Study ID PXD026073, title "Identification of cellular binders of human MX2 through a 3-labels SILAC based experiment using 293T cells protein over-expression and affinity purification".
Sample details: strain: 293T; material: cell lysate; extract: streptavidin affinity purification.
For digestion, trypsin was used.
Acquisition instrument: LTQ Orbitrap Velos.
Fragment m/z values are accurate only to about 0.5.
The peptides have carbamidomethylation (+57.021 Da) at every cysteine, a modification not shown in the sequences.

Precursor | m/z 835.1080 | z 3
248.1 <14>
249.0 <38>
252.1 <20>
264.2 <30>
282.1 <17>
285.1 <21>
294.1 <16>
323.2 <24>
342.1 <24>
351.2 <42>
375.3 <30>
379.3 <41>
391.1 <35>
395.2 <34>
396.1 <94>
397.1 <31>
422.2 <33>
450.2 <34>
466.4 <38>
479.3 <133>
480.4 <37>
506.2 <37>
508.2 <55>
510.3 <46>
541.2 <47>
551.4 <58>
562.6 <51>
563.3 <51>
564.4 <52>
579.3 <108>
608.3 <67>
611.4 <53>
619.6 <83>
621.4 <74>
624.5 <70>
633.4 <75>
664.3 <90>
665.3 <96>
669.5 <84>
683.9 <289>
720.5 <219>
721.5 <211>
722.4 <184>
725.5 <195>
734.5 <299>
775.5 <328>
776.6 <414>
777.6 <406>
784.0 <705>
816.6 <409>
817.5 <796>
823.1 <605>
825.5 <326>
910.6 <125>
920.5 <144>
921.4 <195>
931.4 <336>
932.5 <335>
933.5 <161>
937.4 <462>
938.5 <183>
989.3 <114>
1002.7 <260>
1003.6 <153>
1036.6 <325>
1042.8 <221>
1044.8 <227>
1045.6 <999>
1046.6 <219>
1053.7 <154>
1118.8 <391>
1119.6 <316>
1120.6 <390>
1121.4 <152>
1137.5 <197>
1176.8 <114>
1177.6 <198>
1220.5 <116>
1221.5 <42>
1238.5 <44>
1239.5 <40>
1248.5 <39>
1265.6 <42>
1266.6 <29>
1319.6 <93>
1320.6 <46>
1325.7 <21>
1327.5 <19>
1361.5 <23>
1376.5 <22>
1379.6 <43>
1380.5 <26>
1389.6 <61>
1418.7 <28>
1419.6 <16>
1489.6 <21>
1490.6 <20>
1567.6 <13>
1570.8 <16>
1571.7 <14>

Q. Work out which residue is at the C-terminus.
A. Residue: lysine (K).

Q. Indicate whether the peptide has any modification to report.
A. Yes. To report: a SILAC label on K1 and a SILAC label on K21.

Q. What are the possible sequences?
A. K(+4)HFGEFFNLNQTVQSTIEDIK(+4), 99%

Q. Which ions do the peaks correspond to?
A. [(264.2, "y2"), (379.3, "y3"), (508.2, "y4"), (621.4, "y5"), (937.4, "y8"), (1036.6, "y9"), (1137.5, "y10"), (1265.6, "y11"), (633.4, "y11++"), (1379.6, "y12"), (1238.5, "b10"), (619.6, "b10++"), (683.9, "b11++"), (734.5, "b12++"), (784.0, "b13++"), (1120.6, "b19++"), (920.5, "y8-NH3"), (624.5, "y11-H2O++"), (725.5, "b12-H2O++"), (938.5, "y8 isotope"), (1239.5, "b10 isotope"), (1266.6, "y11 isotope"), (1380.5, "y12 isotope")]

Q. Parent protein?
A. Interferon-induced GTP-binding protein Mx2 (MX2, P20592), residues 537 to 557.

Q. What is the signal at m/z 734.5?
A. At m/z 734.5 the ion is b12++, which denotes the first 12 residues (KHFGEFFNLNQT), charge 2+.